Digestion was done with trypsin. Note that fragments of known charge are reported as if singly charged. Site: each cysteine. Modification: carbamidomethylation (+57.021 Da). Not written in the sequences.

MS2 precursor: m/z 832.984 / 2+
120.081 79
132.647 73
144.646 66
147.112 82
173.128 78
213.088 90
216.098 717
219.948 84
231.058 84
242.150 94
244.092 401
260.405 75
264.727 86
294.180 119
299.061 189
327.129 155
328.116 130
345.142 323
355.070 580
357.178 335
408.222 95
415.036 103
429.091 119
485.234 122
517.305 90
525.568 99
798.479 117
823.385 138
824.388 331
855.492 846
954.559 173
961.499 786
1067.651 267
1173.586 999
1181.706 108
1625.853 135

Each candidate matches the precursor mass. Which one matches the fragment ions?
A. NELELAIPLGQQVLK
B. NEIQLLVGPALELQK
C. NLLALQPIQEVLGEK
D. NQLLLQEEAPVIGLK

B
Matched b and y ions by option: 3 for A, 9 for B, 1 for C and 1 for D.

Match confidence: confident
Peak annotations:
| m/z | ion |
|---|---|
| 147.112 | y1 |
| 216.098 | a2 |
| 244.092 | b2 |
| 357.178 | b3 |
| 485.234 | b4 |
| 517.305 | y4 |
| 798.479 | y7 |
| 855.492 | y8 |
| 954.559 | y9 |
| 1067.651 | y10 |